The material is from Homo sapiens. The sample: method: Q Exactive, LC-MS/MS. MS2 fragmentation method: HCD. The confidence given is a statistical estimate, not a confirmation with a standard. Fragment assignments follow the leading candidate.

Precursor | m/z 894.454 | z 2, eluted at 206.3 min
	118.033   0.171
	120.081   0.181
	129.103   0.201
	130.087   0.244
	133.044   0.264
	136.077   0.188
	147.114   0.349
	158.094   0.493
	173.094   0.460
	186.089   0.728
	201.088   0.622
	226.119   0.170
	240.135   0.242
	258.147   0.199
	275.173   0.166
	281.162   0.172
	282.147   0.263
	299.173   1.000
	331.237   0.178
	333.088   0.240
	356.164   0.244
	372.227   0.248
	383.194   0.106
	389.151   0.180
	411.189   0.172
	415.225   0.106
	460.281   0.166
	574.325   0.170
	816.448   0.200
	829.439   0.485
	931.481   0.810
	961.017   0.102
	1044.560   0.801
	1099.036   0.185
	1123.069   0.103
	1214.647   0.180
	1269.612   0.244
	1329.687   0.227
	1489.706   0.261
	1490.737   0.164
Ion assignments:
147.114 → y1 +K
331.237 → y3 +AL
460.281 → y4 +Q[+0.9840]
574.325 → y5 +N
816.448 → y7 +EL
931.481 → y8 +D
1044.560 → y9 +I
1214.647 → y11 +GL
1329.687 → y12 +D
1489.706 → y13 +C[+57.0215]
186.089 → b2 +NA
299.173 → b3 +L
129.103 → y1-18
130.087 → y1-17
281.162 → b3-18
282.147 → b3-17
158.094 → a2
173.094 → int. Q[+0.9840]A-28
201.088 → int. Q[+0.9840]A
333.088 → int. C[+57.0215]DG
389.151 → int. LC[+57.0215]D
133.044 → imm C(cam)
Match: NALC[+57.0215]DGLIDELNQ[+0.9840]ALK - 95%
Monoisotopic mass: 1786.8771 Da; Explained intensity: 70%; Cleavages seen: 11 of 15